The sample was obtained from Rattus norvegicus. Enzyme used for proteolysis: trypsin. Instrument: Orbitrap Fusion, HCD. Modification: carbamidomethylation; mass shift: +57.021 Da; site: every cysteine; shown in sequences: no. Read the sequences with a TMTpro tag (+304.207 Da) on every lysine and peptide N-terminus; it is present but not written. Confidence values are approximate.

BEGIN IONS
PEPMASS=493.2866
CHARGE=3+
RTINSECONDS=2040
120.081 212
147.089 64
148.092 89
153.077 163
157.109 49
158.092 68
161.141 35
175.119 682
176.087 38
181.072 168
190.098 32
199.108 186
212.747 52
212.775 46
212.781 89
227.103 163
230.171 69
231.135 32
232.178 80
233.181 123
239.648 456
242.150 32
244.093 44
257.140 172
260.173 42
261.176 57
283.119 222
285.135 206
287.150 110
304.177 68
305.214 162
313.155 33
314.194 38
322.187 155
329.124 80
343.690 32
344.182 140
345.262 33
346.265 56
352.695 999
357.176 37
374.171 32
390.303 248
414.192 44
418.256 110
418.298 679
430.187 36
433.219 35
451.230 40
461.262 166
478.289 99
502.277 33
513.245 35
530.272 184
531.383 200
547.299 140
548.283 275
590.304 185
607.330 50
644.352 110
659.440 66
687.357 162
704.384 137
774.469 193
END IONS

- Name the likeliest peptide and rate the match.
  IIQDPEFRR - 99%

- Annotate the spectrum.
  imm(F): 120.081
y1-H2O: 157.109
y1-NH3: 158.092
y1: 175.119
int. PE-CO: 199.108
int. PE: 227.103
y3-NH3²⁺: 231.135
y3²⁺: 239.648
int. IQ: 242.150
int. QD: 244.093
int. FR: 304.177
cleaved tag: 305.214
y2-NH3: 314.194
y5-H2O²⁺: 343.690
y5-NH3²⁺: 344.182
y5²⁺: 352.695
int. IQD: 357.176
int. PEF: 374.171
a1: 390.303
b1: 418.298
int. EFR: 433.219
y3-NH3: 461.262
y3: 478.289
int. PEFR: 530.272
b2: 531.383
y4-NH3: 590.304
y4: 607.330
b3: 659.440
y5-NH3: 687.357
y5: 704.384
b4: 774.469

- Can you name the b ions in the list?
  b1, b2, b3 and b4.